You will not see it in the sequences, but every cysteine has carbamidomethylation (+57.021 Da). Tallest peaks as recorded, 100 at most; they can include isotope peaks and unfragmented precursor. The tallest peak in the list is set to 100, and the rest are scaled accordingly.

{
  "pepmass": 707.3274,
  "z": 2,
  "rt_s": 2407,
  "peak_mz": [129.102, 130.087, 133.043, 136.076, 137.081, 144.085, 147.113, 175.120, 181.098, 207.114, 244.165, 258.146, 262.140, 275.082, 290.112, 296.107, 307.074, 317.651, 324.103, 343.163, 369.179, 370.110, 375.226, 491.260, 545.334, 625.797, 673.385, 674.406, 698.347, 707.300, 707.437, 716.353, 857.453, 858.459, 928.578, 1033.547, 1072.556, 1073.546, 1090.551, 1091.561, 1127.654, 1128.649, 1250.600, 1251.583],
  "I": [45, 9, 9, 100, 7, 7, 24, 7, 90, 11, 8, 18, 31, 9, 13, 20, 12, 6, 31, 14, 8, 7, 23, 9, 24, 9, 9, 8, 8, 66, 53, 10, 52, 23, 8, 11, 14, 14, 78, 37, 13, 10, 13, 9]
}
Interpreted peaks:
136.076  immonium Y
1090.551  y10
857.453  y7-H2O
129.102  y1-H2O
1091.561  y10 13C
324.103  b2
262.140  y2
545.334  y5
147.113  y1
858.459  y7-H2O 13C
375.226  y3
296.107  a2
1072.556  y10-H2O
1073.546  y10-NH3
1250.600  y11
1033.547  y9
673.385  y6
130.087  y1-NH3
275.082  int. CGG
625.797  y11 2+
133.043  immonium C(cam)
137.081  immonium Y 13C
First choice: YCGGTW[Oxidation]QGIIDK
Probability: 0.70
Neutral mass: 1412.640 Da

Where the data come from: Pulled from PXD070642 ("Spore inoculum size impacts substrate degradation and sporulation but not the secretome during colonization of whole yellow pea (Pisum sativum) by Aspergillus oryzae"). The study covers Lathyrus oleraceus and Aspergillus oryzae RIB40. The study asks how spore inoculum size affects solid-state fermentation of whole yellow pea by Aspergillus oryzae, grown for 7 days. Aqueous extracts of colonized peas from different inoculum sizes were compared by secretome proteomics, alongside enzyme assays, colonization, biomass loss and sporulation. Digestion: trypsin. MS used: Orbitrap Exploris 480.